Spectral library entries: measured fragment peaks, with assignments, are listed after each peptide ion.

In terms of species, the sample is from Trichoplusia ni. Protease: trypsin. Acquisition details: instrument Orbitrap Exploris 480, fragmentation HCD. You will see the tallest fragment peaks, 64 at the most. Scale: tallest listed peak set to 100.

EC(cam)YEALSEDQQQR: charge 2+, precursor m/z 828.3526
129.067, 14
129.103, 2
133.044, 2 immonium C(cam)
136.077, 39 immonium Y
147.077, 10
173.093, 2 int. EA-CO
175.120, 12 y1
181.062, 2
199.073, 2
201.088, 2 int. EA
244.077, 7
255.045, 2
262.087, 5 a2
262.153, 3
265.120, 3 int. YE-CO
272.072, 23 b2-H2O
273.056, 3
286.153, 1 y2-NH3
290.082, 32 b2
293.115, 25 int. YE
296.109, 5 int. C(cam)Y-CO
303.180, 5 y2
316.131, 2
324.103, 4 int. C(cam)Y
344.126, 6
362.137, 7
364.153, 18 int. YEA
390.133, 2
407.142, 6
414.212, 1 y3-NH3
431.240, 5 y3
433.174, 2
435.136, 19 b3-H2O
453.147, 12 b3
456.174, 1
477.236, 1 int. YEAL
524.185, 5 int. C(cam)YEA
536.183, 2
542.273, 4 y4-NH3
554.195, 1 a4
559.298, 25 y4
564.180, 13 b4-H2O
582.192, 5 b4
608.209, 2
625.233, 1 a5
635.218, 7 b5-H2O
653.227, 5 b5
657.301, 1 y5-NH3
674.327, 18 y5
785.364, 2 y6-H2O
803.370, 22 y6
872.394, 4 y7-H2O
873.376, 5 y7-NH3
890.402, 100 y7
985.478, 3 y8-H2O
986.474, 3 y8-H2O iso1
1003.487, 57 y8
1056.515, 2 y9-H2O
1057.501, 3 y9-NH3
1074.525, 55 y9
1185.556, 6 y10-H2O
1203.568, 29 y10
1349.611, 2 y11-NH3
1366.634, 28 y11
Certainty: confident

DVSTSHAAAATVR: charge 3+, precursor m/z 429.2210
127.088, 9
128.072, 2
133.770, 2
142.087, 11
143.083, 3 int. AA
148.019, 3
161.094, 3
169.099, 6
175.121, 9 y1
181.408, 2
187.109, 100 a2
197.105, 4 int. SH-CO
208.072, 3
209.105, 3 int. HA
215.105, 8 b2
225.100, 7 int. SH
229.323, 3
353.216, 2
359.725, 2
375.237, 3 y3
385.185, 6 b8^2
398.727, 18 y8^2
413.181, 5 int. STSH
433.239, 5 y9-H2O^2
438.615, 2
442.243, 8 y9^2
446.277, 3 y4
484.221, 4
492.772, 3 y10^2
517.314, 13 y5
518.274, 4
527.278, 3 y11-H2O^2
536.285, 23 y11^2
550.969, 2
555.257, 4
588.351, 32 y6
659.388, 45 y7
767.044, 3
796.450, 5 y8
883.481, 6 y9
1239.165, 3
Certainty: confident

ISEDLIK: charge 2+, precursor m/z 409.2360
129.103, 12 y1-H2O
130.087, 9 y1-NH3
141.103, 1
147.114, 19 y1
155.120, 1
159.093, 2
173.130, 13 a2
173.137, 1
175.121, 2
178.416, 1
183.115, 2 b2-H2O
189.089, 4 int. SE-CO
199.182, 3 int. LI-CO
201.125, 8 b2
217.083, 8 int. SE
227.068, 2 int. ED-H2O
227.178, 2 int. LI
229.119, 6 int. DL
242.189, 3 y2-H2O
244.167, 4
245.079, 7 int. ED
260.199, 24 y2
260.214, 2
294.159, 2
294.495, 3
312.158, 2 b3-H2O
314.101, 2 int. SED-H2O
314.211, 2
332.111, 56 int. SED
340.152, 1 int. EDL-H2O
342.097, 2
342.204, 2 int. DLI
347.231, 2
358.163, 10 int. EDL
373.284, 10 y3
391.199, 1
399.191, 2
417.200, 17 a4
427.186, 5 b4-H2O
445.196, 37 b4
467.928, 1
475.311, 2
488.311, 10 y4
512.276, 2
513.260, 2
518.964, 1
525.765, 2
530.286, 4 a5
540.270, 2 b5-H2O
558.282, 5 b5
576.303, 2
586.867, 1
590.329, 1
599.345, 2 y5-H2O
604.356, 2
617.354, 13 y5
686.378, 4 y6-H2O
703.394, 4
704.388, 100 y6
713.468, 2
714.371, 2
Certainty: confident

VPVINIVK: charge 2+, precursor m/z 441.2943
120.082, 1
129.103, 12 y1-H2O
130.087, 12 y1-NH3
147.114, 23 y1
169.135, 60 a2
185.166, 2 int. VI-CO
197.130, 34 b2
200.141, 2 int. IN-CO
213.161, 1 int. VI
228.136, 14 int. IN
228.172, 1 y2-H2O
246.182, 11 y2
296.199, 4 b3
310.214, 7 int. PVI
311.174, 1
327.205, 18 int. VIN
327.227, 1
341.220, 12 int. INI
359.267, 5 y3
391.762, 100 y7^2
396.265, 1
407.232, 3
412.294, 6
424.258, 24 int. PVIN
426.274, 2
456.286, 2 y4-NH3
473.311, 15 y4
509.348, 9
520.316, 3
523.326, 5 b5
537.343, 28 int. PVINI
539.359, 3
586.396, 64 y5
591.388, 2
608.418, 3 a6
619.387, 2 b6-NH3
636.412, 8 b6
685.465, 54 y6
782.518, 34 y7
Certainty: confident

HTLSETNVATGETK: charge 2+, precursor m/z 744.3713
129.103, 13 y1-H2O
130.087, 8 y1-NH3
138.067, 5
147.114, 17 y1
156.078, 6
166.098, 14
187.146, 9 int. TL-CO
193.110, 5
194.093, 8
195.089, 22
211.120, 18 a2
215.140, 4 int. TL
221.104, 9 b2-H2O
230.151, 8 y2-H2O
239.115, 100 b2
248.162, 40 y2
288.120, 6 int. TGE
290.163, 17
306.194, 5
308.173, 9
316.178, 9
334.190, 5 b3-H2O
352.199, 7 b3
359.195, 5 y3-H2O
377.205, 4 y3
421.223, 4 b4-H2O
434.227, 22 y4
439.233, 4 b4
441.722, 6 b8^2
517.264, 4 y5-H2O
531.243, 3
535.275, 34 y5
550.266, 7 b5-H2O
568.275, 7 b5
606.313, 36 y6
651.312, 4 b6-H2O
669.322, 4 b6
705.382, 11 y7
713.357, 7
726.365, 16
735.370, 98 precursor-H2O^2
765.360, 7 b7-H2O
783.368, 15 b7
819.424, 11 y8
854.444, 5 a8
864.424, 10 b8-H2O
882.437, 15 b8
920.473, 19 y9
935.461, 10 b9-H2O
953.474, 12 b9
1036.515, 5 b10-H2O
1049.517, 12 y10
1054.522, 4 b10
1093.536, 4 b11-H2O
1118.536, 6 y11-H2O
1136.550, 47 y11
1222.584, 8 b12-H2O
1231.622, 9 y12-H2O
1240.590, 8 b12
1249.634, 68 y12
1332.673, 8 y13-H2O
1342.649, 4
1350.682, 39 y13
1360.667, 12
Certainty: confident

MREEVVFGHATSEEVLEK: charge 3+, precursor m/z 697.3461
120.082, 16 immonium F
125.508, 8
129.103, 58 y1-H2O
130.087, 33 y1-NH3
147.114, 41 y1
167.094, 14
209.105, 11 int. HA
240.135, 10
258.146, 16 y2-H2O
276.158, 29 y2
355.249, 9
363.074, 9
389.243, 25 y3
529.269, 47
543.269, 27 b9^2
543.769, 37
546.240, 18 b4
564.789, 11
571.791, 10 y10^2
578.786, 19 b10^2
620.304, 9 b11-H2O^2
629.313, 16 b11^2
645.309, 22 b5
654.813, 10
663.818, 11 b12-H2O^2
691.683, 10 precursor-NH3^3
728.344, 17 b13-H2O^2
737.349, 22 b13^2
737.850, 25 b13^2 iso1
744.376, 44 b6
788.371, 10
793.365, 15 b14-NH3^2
801.870, 75 b14^2
802.370, 83 b14^2 iso1
833.437, 13 y7
851.401, 48 b15^2
891.446, 26 b7
907.951, 16 b16^2
923.874, 10
934.479, 28 y8
948.465, 100 b8
1005.521, 38 y9
1137.119, 10
1205.061, 11
1674.091, 11
1748.321, 10
Certainty: confident